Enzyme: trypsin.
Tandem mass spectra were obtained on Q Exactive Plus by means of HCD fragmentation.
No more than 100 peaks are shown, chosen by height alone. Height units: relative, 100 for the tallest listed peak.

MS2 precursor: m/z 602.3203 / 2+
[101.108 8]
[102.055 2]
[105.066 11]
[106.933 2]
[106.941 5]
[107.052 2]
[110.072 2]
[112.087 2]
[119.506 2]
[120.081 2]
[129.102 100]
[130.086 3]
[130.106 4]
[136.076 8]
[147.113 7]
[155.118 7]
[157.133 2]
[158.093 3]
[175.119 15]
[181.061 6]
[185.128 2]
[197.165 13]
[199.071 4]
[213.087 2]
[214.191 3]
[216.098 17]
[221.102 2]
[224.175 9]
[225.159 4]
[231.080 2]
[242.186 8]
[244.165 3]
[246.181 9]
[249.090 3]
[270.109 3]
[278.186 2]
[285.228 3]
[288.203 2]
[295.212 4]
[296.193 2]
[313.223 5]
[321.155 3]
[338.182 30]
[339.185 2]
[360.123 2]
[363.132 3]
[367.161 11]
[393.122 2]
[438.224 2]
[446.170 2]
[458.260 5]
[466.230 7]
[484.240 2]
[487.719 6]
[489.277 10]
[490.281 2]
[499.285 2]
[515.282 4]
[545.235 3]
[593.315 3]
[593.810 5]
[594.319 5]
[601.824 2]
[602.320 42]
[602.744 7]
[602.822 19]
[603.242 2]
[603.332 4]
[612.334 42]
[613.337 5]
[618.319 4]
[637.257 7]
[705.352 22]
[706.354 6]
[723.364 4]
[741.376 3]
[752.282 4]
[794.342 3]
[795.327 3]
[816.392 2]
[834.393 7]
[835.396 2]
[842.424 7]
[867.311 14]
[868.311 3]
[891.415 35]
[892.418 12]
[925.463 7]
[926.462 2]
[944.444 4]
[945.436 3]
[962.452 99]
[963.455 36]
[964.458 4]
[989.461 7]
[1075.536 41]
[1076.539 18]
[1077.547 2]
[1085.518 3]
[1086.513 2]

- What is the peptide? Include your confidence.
  KLAGESESNLR 99%

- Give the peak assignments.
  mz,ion
175.119,y1
288.203,y2
489.277,y4
618.319,y5
705.352,y6
834.393,y7
891.415,y8
962.452,y9
1075.536,y10
242.186,b2
313.223,b3
499.285,b5
158.093,y1-NH3
944.444,y9-H2O
224.175,b2-H2O
225.159,b2-NH3
295.212,b3-H2O
296.193,b3-NH3
101.108,a1
214.191,a2
285.228,a3
593.315,prec-H2O++
593.810,prec-NH3++
602.320,prec++
157.133,int(LA-CO)
185.128,int(LA)
102.055,immonium E
112.087,immonium R-NH3
490.281,y4 iso1
602.822,prec++ iso1
706.354,y6 iso1
835.396,y7 iso1
892.418,y8 iso1
963.455,y9 iso1
964.458,y9 iso2
1076.539,y10 iso1
1077.547,y10 iso2

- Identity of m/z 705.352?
  The identity of the m/z 705.352 peak is y6: the last 6 residues (SESNLR), charge 1+.

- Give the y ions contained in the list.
  y1, y2, y4, y5, y6, y7, y8, y9 and y10.